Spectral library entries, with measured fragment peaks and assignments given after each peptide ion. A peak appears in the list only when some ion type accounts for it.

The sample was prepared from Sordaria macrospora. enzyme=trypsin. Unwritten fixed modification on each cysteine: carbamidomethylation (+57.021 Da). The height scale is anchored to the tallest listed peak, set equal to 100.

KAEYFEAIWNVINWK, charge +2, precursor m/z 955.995
136.08: 12 imm Y
147.11: 17 y1
159.09: 45 imm W
200.14: 16 b2
273.13: 18 int. WN-CO
301.13: 24 int. WN
311.17: 19 b3-H2O
329.18: 23 b3
333.19: 57 y2
364.15: 11 int. AEY
400.20: 13 int. WNV
430.21: 28 y3-NH3
447.23: 100 y3
464.25: 11 a4
492.24: 25 b4
511.22: 10 int. AEYF
513.28: 9 int. IWNV
543.30: 8 y4-NH3
560.32: 53 y4
611.32: 13 a5
626.80: 10 b10²⁺
639.31: 29 b5
659.39: 22 y5
676.34: 12 b11²⁺
768.35: 28 b6
773.43: 43 y6
811.40: 9 a7
839.39: 41 b7
924.48: 13 a8
934.47: 9 b8-H2O
942.48: 8 y7-NH3
947.48: 14 precursor-NH3²⁺
952.48: 74 b8
959.51: 96 y7
1072.59: 42 y8
1138.55: 27 b9
1143.63: 56 y9
1235.57: 8 b10-NH3
1252.60: 34 b10
1272.67: 50 y10
1351.66: 59 b11
1419.74: 64 y11
1464.76: 28 b12
1578.79: 22 b13
1582.81: 32 y12
1711.86: 23 y13
1782.88: 24 y14
Certainty: confident, 99%

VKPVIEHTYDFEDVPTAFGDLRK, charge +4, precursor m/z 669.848
197.13: 5 int. PV
199.11: 3 int. PT
211.14: 1 b2-NH3
228.17: 9 b2
245.08: 1 int. ED
252.13: 3 int. PTA-H2O
270.15: 2 int. PTA
310.21: 1 int. PVI
392.14: 3 int. DFE
416.30: 18 y3
439.25: 2 int. PVIE
507.17: 2 int. DFED
531.33: 2 y4
576.32: 4 int. PVIEH
588.35: 10 y5
677.36: 4 int. PVIEHT
735.42: 20 y6
806.45: 20 y7
907.50: 20 y8
986.54: 10 y9-H2O
1004.55: 100 y9
1218.65: 4 y11
1494.76: 1 y13
1573.75: 11 b13
1672.83: 2 b14
2449.21: 5 y21
Certainty: confident, 99%